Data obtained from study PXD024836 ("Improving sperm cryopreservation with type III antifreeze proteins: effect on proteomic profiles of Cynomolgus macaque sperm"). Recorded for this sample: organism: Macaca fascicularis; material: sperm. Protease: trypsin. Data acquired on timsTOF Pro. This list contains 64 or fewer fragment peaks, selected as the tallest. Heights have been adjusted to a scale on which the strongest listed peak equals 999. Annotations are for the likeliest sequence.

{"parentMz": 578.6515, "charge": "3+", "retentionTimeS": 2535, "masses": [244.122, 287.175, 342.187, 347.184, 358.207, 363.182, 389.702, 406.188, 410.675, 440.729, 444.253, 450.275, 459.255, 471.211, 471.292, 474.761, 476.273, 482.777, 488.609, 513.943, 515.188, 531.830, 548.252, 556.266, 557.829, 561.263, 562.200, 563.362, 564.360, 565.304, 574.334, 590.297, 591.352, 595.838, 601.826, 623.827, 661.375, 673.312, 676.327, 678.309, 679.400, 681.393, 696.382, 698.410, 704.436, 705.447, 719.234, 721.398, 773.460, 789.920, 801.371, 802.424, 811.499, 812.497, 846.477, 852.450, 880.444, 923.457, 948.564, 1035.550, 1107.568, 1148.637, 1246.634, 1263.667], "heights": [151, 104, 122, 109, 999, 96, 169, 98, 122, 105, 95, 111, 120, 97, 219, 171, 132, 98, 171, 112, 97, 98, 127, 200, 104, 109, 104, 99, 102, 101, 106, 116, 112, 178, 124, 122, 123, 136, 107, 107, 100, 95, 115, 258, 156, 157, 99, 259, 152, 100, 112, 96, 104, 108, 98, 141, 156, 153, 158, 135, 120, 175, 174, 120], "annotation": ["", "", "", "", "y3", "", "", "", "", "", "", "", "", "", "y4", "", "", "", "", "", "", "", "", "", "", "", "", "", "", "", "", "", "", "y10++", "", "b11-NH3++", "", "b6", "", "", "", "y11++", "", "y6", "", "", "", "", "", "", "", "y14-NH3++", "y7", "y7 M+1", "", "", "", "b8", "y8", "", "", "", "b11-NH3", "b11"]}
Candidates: {"LDSGK(+43.01)ELHINLIPNK": 0.75, "(+43.01)-LDSGKELHINLIPNK": 0.10}
These differ only in where the modification sits.
Measured neutral mass: 1732.933 Da